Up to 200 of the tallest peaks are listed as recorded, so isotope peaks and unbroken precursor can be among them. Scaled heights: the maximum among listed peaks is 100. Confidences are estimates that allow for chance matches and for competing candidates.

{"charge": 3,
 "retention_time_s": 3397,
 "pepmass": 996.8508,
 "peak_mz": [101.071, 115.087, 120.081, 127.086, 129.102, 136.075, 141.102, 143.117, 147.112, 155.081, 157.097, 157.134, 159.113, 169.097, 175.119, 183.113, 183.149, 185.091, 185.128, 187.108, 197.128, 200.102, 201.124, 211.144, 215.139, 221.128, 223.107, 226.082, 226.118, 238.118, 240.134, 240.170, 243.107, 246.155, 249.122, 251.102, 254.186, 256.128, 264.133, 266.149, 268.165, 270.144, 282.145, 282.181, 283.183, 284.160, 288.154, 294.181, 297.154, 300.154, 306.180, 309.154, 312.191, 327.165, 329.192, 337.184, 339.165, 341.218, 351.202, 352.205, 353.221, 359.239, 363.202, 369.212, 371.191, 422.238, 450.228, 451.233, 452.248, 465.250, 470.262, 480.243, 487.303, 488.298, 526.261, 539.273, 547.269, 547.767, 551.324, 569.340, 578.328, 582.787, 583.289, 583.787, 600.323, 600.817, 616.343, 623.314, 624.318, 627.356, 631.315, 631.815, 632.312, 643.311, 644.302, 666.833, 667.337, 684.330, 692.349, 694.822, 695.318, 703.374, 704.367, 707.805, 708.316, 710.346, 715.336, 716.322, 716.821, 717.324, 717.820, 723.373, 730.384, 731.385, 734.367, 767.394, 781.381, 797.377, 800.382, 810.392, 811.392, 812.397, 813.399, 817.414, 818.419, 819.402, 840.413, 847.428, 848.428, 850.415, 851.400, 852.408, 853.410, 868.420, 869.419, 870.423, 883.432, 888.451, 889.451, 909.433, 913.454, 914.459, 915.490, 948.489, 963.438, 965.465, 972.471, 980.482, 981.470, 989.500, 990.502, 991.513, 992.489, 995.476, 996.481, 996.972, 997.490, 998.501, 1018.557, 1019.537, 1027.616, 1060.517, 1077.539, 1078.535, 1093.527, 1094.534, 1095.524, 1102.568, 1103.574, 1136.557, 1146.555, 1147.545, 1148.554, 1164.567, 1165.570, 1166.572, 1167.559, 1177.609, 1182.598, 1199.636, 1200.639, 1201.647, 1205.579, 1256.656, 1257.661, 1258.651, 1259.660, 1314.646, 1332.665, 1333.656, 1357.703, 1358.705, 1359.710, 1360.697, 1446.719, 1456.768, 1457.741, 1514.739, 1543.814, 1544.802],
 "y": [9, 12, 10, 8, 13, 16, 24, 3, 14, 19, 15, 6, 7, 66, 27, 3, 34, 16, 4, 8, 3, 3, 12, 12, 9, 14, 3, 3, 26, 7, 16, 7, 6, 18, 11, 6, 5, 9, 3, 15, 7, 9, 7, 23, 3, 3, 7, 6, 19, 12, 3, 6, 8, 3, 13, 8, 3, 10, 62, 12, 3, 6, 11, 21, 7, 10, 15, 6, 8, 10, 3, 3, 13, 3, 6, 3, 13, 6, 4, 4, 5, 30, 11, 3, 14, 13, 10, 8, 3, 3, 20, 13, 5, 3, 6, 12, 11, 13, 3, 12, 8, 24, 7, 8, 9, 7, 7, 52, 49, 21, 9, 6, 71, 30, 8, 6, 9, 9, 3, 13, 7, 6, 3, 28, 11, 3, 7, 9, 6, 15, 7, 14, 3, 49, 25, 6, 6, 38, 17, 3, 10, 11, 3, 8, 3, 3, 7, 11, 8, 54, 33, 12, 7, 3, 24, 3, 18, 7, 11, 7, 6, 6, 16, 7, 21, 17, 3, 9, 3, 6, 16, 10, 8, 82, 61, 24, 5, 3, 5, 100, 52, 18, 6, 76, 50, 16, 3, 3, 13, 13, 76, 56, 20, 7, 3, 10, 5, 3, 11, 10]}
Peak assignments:
175.119 y(1) +R
246.155 y(2) +A
359.239 y(3) +I
487.303 y(4) +Q
616.343 y(5) +E
703.374 y(6) +S
817.414 y(7) +N
888.451 y(8) +A
989.500 y(9) +T
1102.568 y(10) +I
1199.636 y(11) +P
600.323 y(11)²⁺
1256.656 y(12) +G
1357.703 y(13) +T
1456.768 y(14) +V
1543.814 y(15) +S
185.091 b(2) +SP
282.145 b(3) +P
450.228 b(5) +PA
710.346 b(7) +PY
797.377 b(8) +S
868.420 b(9) +A
965.465 b(10) +P
1093.527 b(11) +Q
1164.567 b(12) +A
1332.665 b(14) +PA
800.382 y(7)-NH3
972.471 y(9)-NH3
1182.598 y(11)-NH3
264.133 b(3)-H2O
692.349 b(7)-H2O
850.415 b(9)-H2O
1146.555 b(12)-H2O
1314.646 b(14)-H2O
1514.739 b(16)-H2O
157.097 a(2)
422.238 a(5)
127.086 internal GP-CO
141.102 internal PA-CO
155.081 internal GP
157.134 internal AL-CO
159.113 internal SV-CO
169.097 internal PA
183.113 internal LS-H2O
183.149 internal PI-CO
185.128 internal AL
187.108 internal SV
197.128 internal IT-H2O
200.102 internal QA
201.124 internal LS
211.144 internal PI
215.139 internal IT
223.107 internal YS-CO
226.118 internal PQ
238.118 internal SAP-H2O
240.134 internal APA
251.102 internal YS
256.128 internal SAP
266.149 internal PPA
268.165 internal GPI
270.144 internal SVT-H2O
282.181 internal PAL
288.154 internal SVT
294.181 internal PIT-H2O
297.154 internal APQ
312.191 internal PIT
353.221 internal APAL
363.202 internal PPPA
369.212 internal PALS
371.191 internal EQI
578.328 internal PQAPAL
623.314 internal PPPAPY
644.302 internal PYSAPQ
101.071 immonium Q
136.075 immonium Y
283.183 internal PAL+i
451.233 b(5)+i
624.318 internal PPPAPY+i
818.419 y(7)+i
869.419 b(9)+i
870.423 b(9)+2i
889.451 y(8)+i
990.502 y(9)+i
991.513 y(9)+2i
1094.534 b(11)+i
1103.574 y(10)+i
1165.570 b(12)+i
1166.572 b(12)+2i
1200.639 y(11)+i
1201.647 y(11)+2i
1257.661 y(12)+i
1358.705 y(13)+i
1359.710 y(13)+2i
Top hit: SPPPAPYSAPQAPALSVTGPITANSEQIAR 0.99
Molecular formula: C132H210N36O43; Theoretical neutral mass: 2987.5352 Da; Error: -1.6 ppm; Bond coverage: 25 of 29; Protein match: TOM1-like protein 2 (TOM1L2, Q6ZVM7); Precursor neutral mass: 2987.531 Da; Residues whose order the peaks leave open: S1-P2, P4-A5, P6-Y7, P13-A14

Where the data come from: Sample: Homo sapiens. Conditions of this sample: run type: fraction series; material: post-mortem brain tissue; clinical group: dementia; fraction: ERLIC fraction 07. Fragmentation used: HCD.